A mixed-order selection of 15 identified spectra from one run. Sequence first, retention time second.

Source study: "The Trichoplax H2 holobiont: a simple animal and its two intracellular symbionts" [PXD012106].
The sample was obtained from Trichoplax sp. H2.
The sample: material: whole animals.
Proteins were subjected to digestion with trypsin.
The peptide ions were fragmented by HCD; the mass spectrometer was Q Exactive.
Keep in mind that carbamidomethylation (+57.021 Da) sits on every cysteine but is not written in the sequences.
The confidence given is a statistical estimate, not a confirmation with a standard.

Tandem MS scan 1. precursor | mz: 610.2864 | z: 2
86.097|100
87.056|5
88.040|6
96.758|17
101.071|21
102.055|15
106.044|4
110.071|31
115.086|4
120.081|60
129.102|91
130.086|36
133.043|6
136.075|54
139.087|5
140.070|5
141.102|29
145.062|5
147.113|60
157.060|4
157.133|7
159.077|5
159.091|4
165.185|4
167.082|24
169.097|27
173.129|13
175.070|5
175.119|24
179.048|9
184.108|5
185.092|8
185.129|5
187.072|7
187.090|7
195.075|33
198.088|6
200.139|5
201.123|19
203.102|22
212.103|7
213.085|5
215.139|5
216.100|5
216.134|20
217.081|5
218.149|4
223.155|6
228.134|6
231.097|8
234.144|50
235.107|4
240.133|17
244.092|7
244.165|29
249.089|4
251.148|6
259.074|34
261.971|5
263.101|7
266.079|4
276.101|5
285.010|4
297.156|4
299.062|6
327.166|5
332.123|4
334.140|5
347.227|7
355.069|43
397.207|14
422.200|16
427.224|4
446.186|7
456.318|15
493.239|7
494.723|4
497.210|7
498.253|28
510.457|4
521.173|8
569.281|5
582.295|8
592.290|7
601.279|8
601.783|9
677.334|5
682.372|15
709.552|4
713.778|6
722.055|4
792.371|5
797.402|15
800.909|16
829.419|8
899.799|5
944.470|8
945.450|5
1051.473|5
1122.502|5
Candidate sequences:
1. QM[Oxidation]FDAITYSK [very strong]
Ion assignments: L/I immonium (86.10), D immonium (88.04), a1+ (101.07), F immonium (120.08), y1-H2O+ (129.10), y1-NH3+ (130.09), Y immonium (136.08), y1+ (147.11), b2-CH4SO+ (212.10), y2-H2O+ (216.13), y2+ (234.14), b2-NH3+ (259.07), b2+ (276.10), int. FDA (334.14), y3+ (397.21), y4+ (498.25), b4-NH3+ (521.17), precursor-H2O++ (601.28), precursor-H2O++ M+1 (601.78), y6+ (682.37), y7+ (797.40), y8+ (944.47)
tR = 135.2 min

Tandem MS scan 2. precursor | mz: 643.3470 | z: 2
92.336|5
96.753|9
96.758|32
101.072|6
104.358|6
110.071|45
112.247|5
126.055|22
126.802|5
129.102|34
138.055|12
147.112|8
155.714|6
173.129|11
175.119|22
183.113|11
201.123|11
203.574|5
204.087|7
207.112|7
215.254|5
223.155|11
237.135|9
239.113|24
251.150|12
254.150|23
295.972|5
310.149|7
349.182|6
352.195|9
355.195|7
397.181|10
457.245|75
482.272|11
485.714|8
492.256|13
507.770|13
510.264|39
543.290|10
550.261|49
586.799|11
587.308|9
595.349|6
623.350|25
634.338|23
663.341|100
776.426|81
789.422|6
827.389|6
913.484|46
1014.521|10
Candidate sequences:
1. ISATHIISNSSR [very strong]
Ion assignments: H immonium (110.07), a2+ (173.13), y1+ (175.12), b2-H2O+ (183.11), b2+ (201.12), int. HI-CO (223.16), int. TH (239.11), int. HI (251.15), b3-H2O+ (254.15), int. ATH (310.15), y3+ (349.18), int. THI (352.20), b4-H2O+ (355.20), int. SATH (397.18), y8++ (457.25), a5+ (482.27), b5-H2O+ (492.26), y9++ (507.77), b5+ (510.26), y10++ (543.29), y5+ (550.26), y11++ (586.80), b6+ (623.35), precursor-H2O++ (634.34), y6+ (663.34), y7+ (776.43), y8+ (913.48)
tR = 65.2 min

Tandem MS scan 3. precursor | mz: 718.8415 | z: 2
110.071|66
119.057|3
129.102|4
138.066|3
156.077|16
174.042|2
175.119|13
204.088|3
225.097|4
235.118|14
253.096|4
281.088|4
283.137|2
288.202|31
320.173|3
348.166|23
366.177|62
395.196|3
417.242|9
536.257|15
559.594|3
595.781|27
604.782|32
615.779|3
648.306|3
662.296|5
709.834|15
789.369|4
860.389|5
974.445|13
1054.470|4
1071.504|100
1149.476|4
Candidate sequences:
1. IDHPNAAGEDEIR [very strong]
Ion assignments: H immonium (110.07), y1+ (175.12), int. HP (235.12), int. PNA (283.14), y2+ (288.20), b3-H2O+ (348.17), b3+ (366.18), y3+ (417.24), y10++ (536.26), y11-H2O++ (595.78), y11++ (604.78), b6+ (648.31), y12++ (662.30), precursor-H2O++ (709.83), y7+ (789.37), y9+ (974.45), y10-NH3+ (1054.47), y10+ (1071.50), b11+ (1149.48)
tR = 61.9 min

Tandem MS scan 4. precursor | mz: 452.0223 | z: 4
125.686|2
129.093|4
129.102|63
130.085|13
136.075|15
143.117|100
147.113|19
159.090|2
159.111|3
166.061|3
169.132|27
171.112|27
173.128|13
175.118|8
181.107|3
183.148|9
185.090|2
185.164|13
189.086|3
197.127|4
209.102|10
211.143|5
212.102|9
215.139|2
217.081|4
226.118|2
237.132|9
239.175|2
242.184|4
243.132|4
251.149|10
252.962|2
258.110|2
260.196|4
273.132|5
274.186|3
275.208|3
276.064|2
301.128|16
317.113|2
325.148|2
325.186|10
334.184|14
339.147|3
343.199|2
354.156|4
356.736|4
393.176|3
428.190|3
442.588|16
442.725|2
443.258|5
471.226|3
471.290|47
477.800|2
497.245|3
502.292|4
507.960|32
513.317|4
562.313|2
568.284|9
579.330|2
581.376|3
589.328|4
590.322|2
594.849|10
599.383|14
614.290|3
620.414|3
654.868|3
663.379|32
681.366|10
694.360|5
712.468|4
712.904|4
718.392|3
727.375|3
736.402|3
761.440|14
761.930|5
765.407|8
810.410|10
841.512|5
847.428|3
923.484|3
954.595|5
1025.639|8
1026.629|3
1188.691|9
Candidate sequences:
1. AVIPVHYALEIKPNLK [very strong]
Ion assignments: y1-H2O+ (129.10), y1-NH3+ (130.09), Y immonium (136.08), a2+ (143.12), y1+ (147.11), int. PV-CO (169.13), b2+ (171.11), int. IP-CO (183.15), int. PV (197.13), int. IP (211.14), int. PN (212.10), int. LE-CO (215.14), int. VH (237.13), y2-H2O+ (242.18), int. LE (243.13), y2+ (260.20), int. HY-CO (273.13), int. HY (301.13), int. PNL (325.19), int. PVH (334.18), y6++ (356.74), y11+++ (442.59), y4+ (471.29), y8++ (477.80), int. PVHY (497.25), y13+++ (507.96), y9++ (513.32), int. PVHYA (568.28), y10++ (594.85), y5+ (599.38), y11-NH3++ (654.87), y11++ (663.38), int. PVHYAL (681.37), y6+ (712.47), y13++ (761.44), y7+ (841.51), y8+ (954.60), y9+ (1025.64), y10+ (1188.69)
tR = 396.4 min

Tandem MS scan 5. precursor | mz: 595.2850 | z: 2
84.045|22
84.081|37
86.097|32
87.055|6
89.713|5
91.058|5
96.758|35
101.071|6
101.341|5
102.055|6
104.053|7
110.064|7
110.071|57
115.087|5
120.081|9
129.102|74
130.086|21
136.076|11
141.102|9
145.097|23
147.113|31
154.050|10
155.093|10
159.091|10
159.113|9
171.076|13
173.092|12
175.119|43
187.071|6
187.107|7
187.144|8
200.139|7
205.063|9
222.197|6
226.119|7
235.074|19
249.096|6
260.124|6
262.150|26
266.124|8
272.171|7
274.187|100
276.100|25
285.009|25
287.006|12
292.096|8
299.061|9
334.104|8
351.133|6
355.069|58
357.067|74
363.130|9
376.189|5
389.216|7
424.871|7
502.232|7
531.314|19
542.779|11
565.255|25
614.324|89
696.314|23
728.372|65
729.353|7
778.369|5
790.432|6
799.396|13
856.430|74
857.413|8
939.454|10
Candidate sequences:
1. VSM[Oxidation]GANPQDVR [very strong]
Ion assignments: Q-NH3 immonium (84.05), N immonium (87.06), Q immonium (101.07), M immonium (104.05), a2+ (159.11), y1+ (175.12), b2+ (187.11), y2+ (274.19), int. M[Oxidation]GA (276.10), int. SM[Oxidation]G (292.10), int. SM[Oxidation]GA (363.13), y3+ (389.22), y9++ (502.23), y5+ (614.32), y6+ (728.37), y7+ (799.40), y8+ (856.43)
tR = 49.5 min

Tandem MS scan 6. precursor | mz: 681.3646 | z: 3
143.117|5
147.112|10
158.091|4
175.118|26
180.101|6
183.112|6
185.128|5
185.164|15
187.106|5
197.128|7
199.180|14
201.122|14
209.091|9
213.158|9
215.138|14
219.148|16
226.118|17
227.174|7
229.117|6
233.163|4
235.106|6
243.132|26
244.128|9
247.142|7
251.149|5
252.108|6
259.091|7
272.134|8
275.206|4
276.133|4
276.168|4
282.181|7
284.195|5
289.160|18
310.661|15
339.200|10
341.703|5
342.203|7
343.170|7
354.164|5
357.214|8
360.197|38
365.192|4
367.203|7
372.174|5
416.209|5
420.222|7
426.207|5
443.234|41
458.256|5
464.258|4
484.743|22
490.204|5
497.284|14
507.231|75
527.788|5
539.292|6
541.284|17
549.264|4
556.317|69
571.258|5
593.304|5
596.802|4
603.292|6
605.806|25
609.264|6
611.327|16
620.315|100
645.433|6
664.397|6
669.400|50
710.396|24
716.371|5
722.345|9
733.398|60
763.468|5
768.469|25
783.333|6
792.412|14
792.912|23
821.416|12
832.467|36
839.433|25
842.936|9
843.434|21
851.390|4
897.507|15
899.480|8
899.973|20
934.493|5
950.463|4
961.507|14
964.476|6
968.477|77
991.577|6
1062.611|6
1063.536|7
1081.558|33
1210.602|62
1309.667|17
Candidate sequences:
1. FVIHNVEELEVLLM[Oxidation]ANR [very strong]
Ion assignments: y1-NH3+ (158.09), y1+ (175.12), int. VI-CO (185.16), int. LL-CO (199.18), int. VE-CO (201.12), int. VI (213.16), int. EL-CO (215.14), a2+ (219.15), int. LL (227.17), int. VE (229.12), int. EL (243.13), b2+ (247.14), int. IH (251.15), int. HN (252.11), int. EE (259.09), y2-NH3+ (272.13), y2+ (289.16), y5++ (310.66), int. LEV (342.20), y3-NH3+ (343.17), int. EEL-H2O (354.16), y3+ (360.20), int. IHN (365.19), y6++ (367.20), int. EEL (372.17), b7++ (420.22), y4-CH4SO+ (443.23), int. VIHN (464.26), b8++ (484.74), y4-NH3+ (490.20), b4+ (497.28), y4+ (507.23), b9++ (541.28), y5-CH4SO+ (556.32), b10-H2O++ (596.80), y5-NH3+ (603.29), b10++ (605.81), b5+ (611.33), y5+ (620.32), y6-CH4SO+ (669.40), b6+ (710.40), y12++ (716.37), y6+ (733.40), y7-CH4SO+ (768.47), y7+ (832.47), b7+ (839.43), y8-CH4SO+ (897.51), b8-H2O+ (950.46), y8+ (961.51), b8+ (968.48), b9+ (1081.56), b10+ (1210.60), b11+ (1309.67)
tR = 412.1 min

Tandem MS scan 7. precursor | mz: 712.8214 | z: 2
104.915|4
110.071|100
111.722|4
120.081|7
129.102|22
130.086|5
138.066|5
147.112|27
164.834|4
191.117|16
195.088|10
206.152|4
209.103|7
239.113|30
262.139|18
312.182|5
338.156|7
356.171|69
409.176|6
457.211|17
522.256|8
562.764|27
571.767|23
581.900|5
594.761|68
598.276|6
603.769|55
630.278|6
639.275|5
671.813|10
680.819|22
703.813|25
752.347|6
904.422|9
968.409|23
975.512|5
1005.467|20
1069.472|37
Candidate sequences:
1. FAHTSETELM[Oxidation]DK [very strong]
Ion assignments: H immonium (110.07), F immonium (120.08), y1-H2O+ (129.10), y1-NH3+ (130.09), y1+ (147.11), a2+ (191.12), int. AH (209.10), int. HT (239.11), y2+ (262.14), b3-H2O+ (338.16), b3+ (356.17), y3+ (409.18), b4+ (457.21), y4+ (522.26), y10-CH4SO++ (571.77), y10-H2O++ (594.76), y10++ (603.77), y11-H2O++ (630.28), y11++ (639.28), precursor-CH4SO++ (680.82), precursor-H2O++ (703.81), y6+ (752.35), y8-CH4SO+ (904.42), y8+ (968.41), y9-CH4SO+ (1005.47), y9+ (1069.47)
tR = 54.5 min

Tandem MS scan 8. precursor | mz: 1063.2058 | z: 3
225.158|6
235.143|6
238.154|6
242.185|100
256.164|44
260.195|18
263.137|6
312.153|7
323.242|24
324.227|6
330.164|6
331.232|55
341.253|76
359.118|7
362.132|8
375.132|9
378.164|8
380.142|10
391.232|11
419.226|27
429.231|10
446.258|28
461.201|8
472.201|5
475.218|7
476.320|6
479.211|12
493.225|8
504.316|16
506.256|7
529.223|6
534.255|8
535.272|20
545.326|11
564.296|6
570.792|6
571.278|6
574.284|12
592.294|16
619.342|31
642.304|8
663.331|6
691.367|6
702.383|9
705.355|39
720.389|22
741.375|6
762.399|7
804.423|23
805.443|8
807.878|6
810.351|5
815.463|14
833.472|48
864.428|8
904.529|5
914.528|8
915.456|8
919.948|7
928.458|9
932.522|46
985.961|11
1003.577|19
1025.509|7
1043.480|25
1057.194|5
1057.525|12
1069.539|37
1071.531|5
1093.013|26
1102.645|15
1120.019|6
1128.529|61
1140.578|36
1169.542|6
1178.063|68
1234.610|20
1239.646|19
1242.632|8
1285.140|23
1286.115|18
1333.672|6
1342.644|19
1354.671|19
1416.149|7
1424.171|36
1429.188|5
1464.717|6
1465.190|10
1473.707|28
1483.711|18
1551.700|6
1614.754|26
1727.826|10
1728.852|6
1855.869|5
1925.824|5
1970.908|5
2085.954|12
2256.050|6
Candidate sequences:
1. LKVYDTIVAVDDQLMEDVAHQVCVDALK [very strong]
Ion assignments: b2-NH3+ (225.16), int. VY-CO (235.14), b2+ (242.19), y2+ (260.20), int. VY (263.14), int. DTI-H2O (312.15), b3-H2O+ (323.24), b3-NH3+ (324.23), int. DTI (330.16), y3+ (331.23), b3+ (341.25), int. DDQ (359.12), int. YDT-H2O (362.13), int. CVD (375.13), int. VYD (378.16), int. YDT (380.14), int. KVY (391.23), y4-NH3+ (429.23), y4+ (446.26), int. DDQL (472.20), a4+ (476.32), int. VYDT (479.21), int. YDTI (493.23), b4+ (504.32), int. KVYD (506.26), y9++ (535.27), y5+ (545.33), y10++ (570.79), b5+ (619.34), b6-H2O+ (702.38), y6+ (705.36), b6+ (720.39), y7+ (804.42), y14++ (807.88), b7-H2O+ (815.46), b7+ (833.47), y15++ (864.43), b8-H2O+ (914.53), y8-NH3+ (915.46), y16++ (928.46), y17++ (985.96), b9+ (1003.58), y27+++ (1025.51), y18++ (1043.48), precursor-H2O+++ (1057.19), precursor-NH3+++ (1057.53), y9+ (1069.54), y19++ (1093.01), b10+ (1102.65), y20-NH3++ (1120.02), y20++ (1128.53), y10+ (1140.58), y21-NH3++ (1169.54), y21++ (1178.06), y22++ (1234.61), y11+ (1239.65), y23++ (1285.14), y24++ (1342.64), y12+ (1354.67), y25++ (1424.17), b25++ (1429.19), y26-NH3++ (1465.19), y26++ (1473.71), y13+ (1483.71), y14+ (1614.75), y15+ (1727.83), y17+ (1970.91), y18+ (2085.95), y20+ (2256.05)
tR = 421.0 min

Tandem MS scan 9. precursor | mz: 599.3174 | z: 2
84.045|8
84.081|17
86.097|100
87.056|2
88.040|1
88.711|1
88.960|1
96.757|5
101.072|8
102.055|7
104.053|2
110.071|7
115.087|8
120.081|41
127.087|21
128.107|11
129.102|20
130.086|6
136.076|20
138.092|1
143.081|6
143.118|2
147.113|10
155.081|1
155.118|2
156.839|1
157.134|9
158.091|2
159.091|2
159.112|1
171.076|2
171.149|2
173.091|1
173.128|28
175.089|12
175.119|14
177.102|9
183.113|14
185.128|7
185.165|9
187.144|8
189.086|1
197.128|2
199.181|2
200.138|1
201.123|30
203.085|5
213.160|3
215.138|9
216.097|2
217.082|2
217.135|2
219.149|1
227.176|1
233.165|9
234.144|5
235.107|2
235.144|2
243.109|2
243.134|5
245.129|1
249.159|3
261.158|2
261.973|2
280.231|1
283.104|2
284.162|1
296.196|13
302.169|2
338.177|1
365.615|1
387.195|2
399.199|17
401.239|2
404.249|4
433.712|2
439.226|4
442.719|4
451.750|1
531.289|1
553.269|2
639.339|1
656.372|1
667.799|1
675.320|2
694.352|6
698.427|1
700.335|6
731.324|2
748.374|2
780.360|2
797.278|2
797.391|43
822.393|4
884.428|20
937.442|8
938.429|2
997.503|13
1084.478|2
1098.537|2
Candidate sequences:
1. VTLSPFNTYR [very strong]
Ion assignments: L/I immonium (86.10), N immonium (87.06), F immonium (120.08), Y immonium (136.08), y1-NH3+ (158.09), a2+ (173.13), y1+ (175.12), b2-H2O+ (183.11), int. TL-CO (187.14), int. TL-H2O (197.13), b2+ (201.12), int. TL (215.14), int. NT (216.10), int. PF (245.13), b3-H2O+ (296.20), int. TLS (302.17), y2+ (338.18), y6++ (399.20), b4+ (401.24), y7-H2O++ (433.71), y3+ (439.23), y7++ (442.72), y4+ (553.27), y5+ (700.34), y6-NH3+ (780.36), y6+ (797.39), y7+ (884.43), y8+ (997.50), y9+ (1098.54)
tR = 173.8 min

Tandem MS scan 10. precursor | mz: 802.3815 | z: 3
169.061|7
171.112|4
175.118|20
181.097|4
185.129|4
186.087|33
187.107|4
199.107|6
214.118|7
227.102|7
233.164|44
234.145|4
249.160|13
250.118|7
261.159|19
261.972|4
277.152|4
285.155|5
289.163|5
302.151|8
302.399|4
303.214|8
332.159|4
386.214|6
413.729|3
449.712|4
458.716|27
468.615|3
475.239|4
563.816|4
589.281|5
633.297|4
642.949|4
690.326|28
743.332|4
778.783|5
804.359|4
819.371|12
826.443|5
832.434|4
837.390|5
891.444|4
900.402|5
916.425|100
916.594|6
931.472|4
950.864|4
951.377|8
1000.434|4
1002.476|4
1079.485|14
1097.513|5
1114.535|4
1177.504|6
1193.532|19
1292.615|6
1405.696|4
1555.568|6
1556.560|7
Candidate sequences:
1. ANVGQYGFYIVNYPETNWNR [very strong]
Ion assignments: b2-NH3+ (169.06), y1+ (175.12), b2+ (186.09), int. PE-CO (199.11), int. NV (214.12), int. PE (227.10), int. YI-CO (249.16), int. YI (277.15), b3+ (285.16), y2+ (289.16), y7-H2O++ (449.71), y7++ (458.72), y3+ (475.24), y4+ (589.28), b6+ (633.30), b7+ (690.33), y6+ (819.37), b8+ (837.39), y7+ (916.43), y8+ (1079.49), y9+ (1193.53), y10+ (1292.62), y11+ (1405.70)
tR = 372.6 min

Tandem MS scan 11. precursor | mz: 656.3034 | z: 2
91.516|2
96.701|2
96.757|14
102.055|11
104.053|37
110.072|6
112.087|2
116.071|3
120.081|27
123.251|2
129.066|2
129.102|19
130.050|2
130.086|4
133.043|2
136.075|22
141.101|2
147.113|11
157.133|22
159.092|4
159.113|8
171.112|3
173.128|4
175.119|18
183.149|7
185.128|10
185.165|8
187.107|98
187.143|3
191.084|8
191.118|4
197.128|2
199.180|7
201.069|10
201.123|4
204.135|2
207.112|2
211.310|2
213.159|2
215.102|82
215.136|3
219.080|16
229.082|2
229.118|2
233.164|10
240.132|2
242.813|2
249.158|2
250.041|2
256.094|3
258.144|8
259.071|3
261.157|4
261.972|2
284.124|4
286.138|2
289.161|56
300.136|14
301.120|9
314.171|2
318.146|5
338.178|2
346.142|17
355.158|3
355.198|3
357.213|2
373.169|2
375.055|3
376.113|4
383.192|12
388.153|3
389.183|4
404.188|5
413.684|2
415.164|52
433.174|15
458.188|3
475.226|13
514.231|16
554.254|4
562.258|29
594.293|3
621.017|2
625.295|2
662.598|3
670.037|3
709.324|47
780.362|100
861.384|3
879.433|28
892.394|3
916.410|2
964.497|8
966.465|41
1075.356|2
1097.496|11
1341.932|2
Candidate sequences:
1. DVMSVAFSADNR [very strong]
Ion assignments: M immonium (104.05), R-NH3 immonium (112.09), F immonium (120.08), int. VA (171.11), y1+ (175.12), a2+ (187.11), int. MS-CO (191.08), int. MS-H2O (201.07), b2+ (215.10), int. MS (219.08), int. SVA-H2O (240.13), int. SVA (258.14), y2+ (289.16), a3+ (318.15), b3+ (346.14), int. MSVA (389.18), y3+ (404.19), b4-H2O+ (415.16), b4+ (433.17), y4+ (475.23), b5-H2O+ (514.23), y5+ (562.26), y6+ (709.32), y7+ (780.36), y8+ (879.43), y9+ (966.47), y10+ (1097.50)
tR = 199.0 min

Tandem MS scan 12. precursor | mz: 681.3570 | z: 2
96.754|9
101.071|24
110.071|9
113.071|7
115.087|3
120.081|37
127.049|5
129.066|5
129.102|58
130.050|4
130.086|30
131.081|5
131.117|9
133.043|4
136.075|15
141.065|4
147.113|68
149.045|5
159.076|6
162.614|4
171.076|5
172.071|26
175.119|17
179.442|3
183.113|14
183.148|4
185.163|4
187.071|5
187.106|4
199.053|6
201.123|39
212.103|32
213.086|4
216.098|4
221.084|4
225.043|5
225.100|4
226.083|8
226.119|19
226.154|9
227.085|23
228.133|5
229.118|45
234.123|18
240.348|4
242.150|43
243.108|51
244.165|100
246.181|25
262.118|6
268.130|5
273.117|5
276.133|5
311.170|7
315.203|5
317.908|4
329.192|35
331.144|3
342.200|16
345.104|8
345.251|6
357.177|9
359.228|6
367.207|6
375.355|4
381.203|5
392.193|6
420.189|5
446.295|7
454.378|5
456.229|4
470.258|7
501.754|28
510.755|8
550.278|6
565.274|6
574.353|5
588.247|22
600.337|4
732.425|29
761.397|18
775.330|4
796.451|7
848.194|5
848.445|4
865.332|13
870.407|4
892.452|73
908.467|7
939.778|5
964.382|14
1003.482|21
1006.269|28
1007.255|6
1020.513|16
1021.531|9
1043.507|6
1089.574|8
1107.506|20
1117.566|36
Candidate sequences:
1. LDIQCGTQTVVK [very strong]
Ion assignments: Q immonium (101.07), y1-H2O+ (129.10), y1-NH3+ (130.09), C(cam) immonium (133.04), y1+ (147.11), a2+ (201.12), b2+ (229.12), y2+ (246.18), b3+ (342.20), y3+ (345.25), int. DIQ (357.18), y4+ (446.30), b4+ (470.26), y9-H2O++ (501.75), y9++ (510.76), y5+ (574.35), y7+ (732.43), y8+ (892.45), y9-NH3+ (1003.48), y9+ (1020.51)
tR = 129.5 min

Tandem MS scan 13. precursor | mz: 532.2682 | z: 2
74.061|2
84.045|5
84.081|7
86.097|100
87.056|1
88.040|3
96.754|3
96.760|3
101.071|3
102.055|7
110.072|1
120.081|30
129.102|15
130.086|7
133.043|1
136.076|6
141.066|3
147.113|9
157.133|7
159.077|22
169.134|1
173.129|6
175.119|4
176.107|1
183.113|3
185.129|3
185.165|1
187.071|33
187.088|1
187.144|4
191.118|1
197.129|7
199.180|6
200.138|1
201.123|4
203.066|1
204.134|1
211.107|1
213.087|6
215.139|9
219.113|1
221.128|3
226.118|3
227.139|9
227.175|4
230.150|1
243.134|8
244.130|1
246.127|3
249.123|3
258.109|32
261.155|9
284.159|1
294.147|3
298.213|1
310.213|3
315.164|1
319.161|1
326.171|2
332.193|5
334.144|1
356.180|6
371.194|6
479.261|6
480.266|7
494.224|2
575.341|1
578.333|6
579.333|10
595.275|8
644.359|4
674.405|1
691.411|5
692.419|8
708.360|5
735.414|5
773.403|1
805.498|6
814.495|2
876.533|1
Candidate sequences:
1. [Acetyl]-ALELTAEM[Oxidation]K [very strong]
Ion assignments: T immonium (74.06), E-H2O immonium (84.05), K-NH3 immonium (84.08), L/I immonium (86.10), E immonium (102.06), y1-H2O+ (129.10), y1-NH3+ (130.09), y1+ (147.11), b2+ (227.14), y2-CH4SO+ (230.15), y2+ (294.15), b3+ (356.18), y4+ (494.22), y5+ (595.28), y6-CH4SO+ (644.36), y6+ (708.36), y7-CH4SO+ (773.40)
Looks chimeric with: DAALLVFANK (2+), giving b2+ (187.07), b3+ (258.11), y2+ (261.16), y3+ (332.19), b4+ (371.19), y4+ (479.26), y5+ (578.33), y6+ (691.41)
tR = 226.0 min

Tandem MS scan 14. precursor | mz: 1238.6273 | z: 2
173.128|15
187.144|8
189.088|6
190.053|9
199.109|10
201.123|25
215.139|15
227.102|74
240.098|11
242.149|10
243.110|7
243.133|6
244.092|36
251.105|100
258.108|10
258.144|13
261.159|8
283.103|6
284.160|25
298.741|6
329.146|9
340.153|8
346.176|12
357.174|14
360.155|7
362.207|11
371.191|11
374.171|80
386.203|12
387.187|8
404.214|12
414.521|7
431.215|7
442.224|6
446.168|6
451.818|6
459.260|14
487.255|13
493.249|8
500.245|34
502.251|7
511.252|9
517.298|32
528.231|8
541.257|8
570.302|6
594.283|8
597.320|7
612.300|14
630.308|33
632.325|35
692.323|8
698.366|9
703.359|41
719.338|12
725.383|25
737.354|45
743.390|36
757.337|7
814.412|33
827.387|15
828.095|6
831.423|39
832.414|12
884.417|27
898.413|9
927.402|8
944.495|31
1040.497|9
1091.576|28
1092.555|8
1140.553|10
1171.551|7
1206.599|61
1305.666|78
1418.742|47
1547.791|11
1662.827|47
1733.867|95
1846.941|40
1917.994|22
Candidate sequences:
1. TSLEQALADEIVDFLQADLQEK [very strong]
Ion assignments: int. SL-CO (173.13), b2+ (189.09), int. SL (201.12), int. LE-CO (215.14), int. EQ-H2O (240.10), int. LQ (242.15), int. LE (243.13), int. EQ (258.11), y2-H2O+ (258.14), int. FL (261.16), b3-H2O+ (284.16), int. EQA (329.15), int. DLQ (357.17), int. LEQ (371.19), y3-H2O+ (386.20), y3-NH3+ (387.19), y3+ (404.21), b4+ (431.22), y4+ (517.30), b5-H2O+ (541.26), b6-H2O+ (612.30), b6+ (630.31), y5+ (632.33), y6+ (703.36), b7-H2O+ (725.38), b7+ (743.39), y7+ (831.42), y8+ (944.50), b10-H2O+ (1040.50), y9+ (1091.58), y10+ (1206.60), y11+ (1305.67), y12+ (1418.74), y13+ (1547.79), y14+ (1662.83), y15+ (1733.87), y16+ (1846.94), y17+ (1917.99)
tR = 436.6 min

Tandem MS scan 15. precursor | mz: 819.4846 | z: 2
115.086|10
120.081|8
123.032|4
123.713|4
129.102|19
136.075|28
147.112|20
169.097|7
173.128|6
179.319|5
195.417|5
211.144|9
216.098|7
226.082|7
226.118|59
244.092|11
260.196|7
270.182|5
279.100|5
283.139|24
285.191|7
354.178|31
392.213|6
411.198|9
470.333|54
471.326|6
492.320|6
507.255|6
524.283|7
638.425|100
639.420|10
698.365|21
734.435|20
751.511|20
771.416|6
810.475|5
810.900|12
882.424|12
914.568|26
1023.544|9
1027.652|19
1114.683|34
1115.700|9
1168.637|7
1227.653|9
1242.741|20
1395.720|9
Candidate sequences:
1. IGPQQSLYIPAPLLK [very strong]
Ion assignments: y1-H2O+ (129.10), Y immonium (136.08), y1+ (147.11), int. PA (169.10), int. IP (211.14), int. QS (216.10), int. PQ (226.12), y2+ (260.20), int. GPQ (283.14), int. PQQ (354.18), int. GPQQ (411.20), y4+ (470.33), int. PAPLL (492.32), b5-NH3+ (507.26), b5+ (524.28), y6+ (638.43), y13++ (734.44), y7+ (751.51), precursor-H2O++ (810.48), y8+ (914.57), y9+ (1027.65), y10+ (1114.68), b11+ (1168.64), y11+ (1242.74)
tR = 283.1 min